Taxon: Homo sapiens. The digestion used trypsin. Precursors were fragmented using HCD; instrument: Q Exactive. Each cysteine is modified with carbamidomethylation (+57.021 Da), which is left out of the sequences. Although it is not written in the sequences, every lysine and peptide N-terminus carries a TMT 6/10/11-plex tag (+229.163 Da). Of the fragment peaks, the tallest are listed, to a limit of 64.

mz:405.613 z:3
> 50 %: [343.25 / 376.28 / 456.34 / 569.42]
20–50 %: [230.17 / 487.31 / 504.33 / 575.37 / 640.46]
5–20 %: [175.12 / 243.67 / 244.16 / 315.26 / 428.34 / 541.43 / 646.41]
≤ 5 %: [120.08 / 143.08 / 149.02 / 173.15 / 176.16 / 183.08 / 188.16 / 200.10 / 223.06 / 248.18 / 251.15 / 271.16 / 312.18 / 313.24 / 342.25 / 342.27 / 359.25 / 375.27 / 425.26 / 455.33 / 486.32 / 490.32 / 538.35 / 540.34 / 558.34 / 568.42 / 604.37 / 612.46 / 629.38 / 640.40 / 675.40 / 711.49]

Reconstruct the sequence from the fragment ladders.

A neutral mass of 1213.817 Da follows from the precursor at m/z 405.613 with charge 3+.

y ions: C-terminus first, starting mass water plus a proton (19.018):
y1 376.28: +357.26 = K(+229.16)
y2 504.33: +128.05 = Q
y3 575.37: +71.04 = A
y4 646.41: +71.04 = A
Beyond the last y ion, up to the whole peptide (MH+): 568.41 = residues left unassigned

b series, reading in from the N-terminus, initial value a proton (1.007):
b1 343.25: +342.24 = L/I with the terminal +229.16
b2 456.34: +113.09 = L/I
b3 569.42: +113.08 = L/I
b4 640.46: +71.04 = A
b5 711.49: +71.03 = A
The last b ion falls 485.32 short of MH+ minus water, which corresponds to possibly K(+229.16) + Q

The spectrum matches LLIAAQK, whose calculated mass is 1213.816 Da. Caveat: nothing in these steps tells L from I.

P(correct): 99%
Peak assignments: [(456.34, "b2"), (569.42, "b3"), (376.28, "y1"), (343.25, "b1"), (230.17, "cleaved tag"), (640.46, "b4"), (487.31, "y2-NH3"), (504.33, "y2"), (575.37, "y3"), (315.26, "a1"), (428.34, "a2"), (541.43, "a3"), (244.16, "y2-NH3++"), (646.41, "y4"), (486.32, "y2-H2O"), (558.34, "y3-NH3"), (359.25, "y1-NH3"), (612.46, "a4"), (711.49, "b5"), (629.38, "y4-NH3"), (200.10, "internal-AQ"), (143.08, "internal-AA")]
Probable co-eluting peptide: LFNAIIHR/3 at m/z 404.92, with y1 175.12, y2 312.18, y3 425.26, b2 490.32, y4 538.35, b3 604.37, b4 675.40